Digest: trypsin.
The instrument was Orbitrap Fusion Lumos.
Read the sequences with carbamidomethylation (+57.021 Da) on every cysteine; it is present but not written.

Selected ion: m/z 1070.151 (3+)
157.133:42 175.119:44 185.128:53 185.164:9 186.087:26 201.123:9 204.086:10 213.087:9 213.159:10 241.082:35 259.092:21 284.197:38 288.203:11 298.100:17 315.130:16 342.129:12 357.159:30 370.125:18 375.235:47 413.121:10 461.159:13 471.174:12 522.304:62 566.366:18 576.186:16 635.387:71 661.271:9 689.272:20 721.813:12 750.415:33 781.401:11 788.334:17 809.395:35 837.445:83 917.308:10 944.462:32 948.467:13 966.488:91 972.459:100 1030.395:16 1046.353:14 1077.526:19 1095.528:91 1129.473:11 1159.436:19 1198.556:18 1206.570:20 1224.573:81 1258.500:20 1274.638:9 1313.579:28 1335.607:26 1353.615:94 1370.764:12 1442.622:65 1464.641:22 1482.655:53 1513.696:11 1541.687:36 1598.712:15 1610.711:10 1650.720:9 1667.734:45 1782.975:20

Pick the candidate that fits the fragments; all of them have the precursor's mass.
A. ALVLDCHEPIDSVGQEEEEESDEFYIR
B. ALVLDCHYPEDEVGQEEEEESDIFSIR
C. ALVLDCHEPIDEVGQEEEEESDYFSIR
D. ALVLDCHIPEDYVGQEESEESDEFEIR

(B)

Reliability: 0.99
Fragment annotation:
* 175.12 = y1
* 288.20 = y2
* 375.24 = y3
* 522.30 = y4
* 635.39 = y5
* 750.42 = y6
* 837.45 = y7
* 966.49 = y8
* 1095.53 = y9
* 1224.57 = y10
* 1353.62 = y11
* 1482.66 = y12
* 1610.71 = y13
* 1667.73 = y14
* 185.13 = b2
* 284.20 = b3
* 809.40 = b7
* 972.46 = b8
* 1198.56 = b10
* 1313.58 = b11
* 1442.62 = b12
* 721.81 = b12(2+)
* 1541.69 = b13
* 1598.71 = b14
* 1077.53 = y9-H2O
* 1206.57 = y10-H2O
* 1335.61 = y11-H2O
* 1464.64 = y12-H2O
* 1650.72 = y14-NH3
* 157.13 = a2
* 781.40 = a7
* 944.46 = a8
* 1513.70 = a13
* 185.16 = int LV-CO
* 186.09 = int GQ
* 201.12 = int SI
* 213.16 = int LV
* 241.08 = int EE-H2O
* 259.09 = int EE
* 315.13 = int GQE
* 342.13 = int PED
* 413.12 = int DCH
* 461.16 = int CHY
* 471.17 = int PEDE
* 576.19 = int DCHY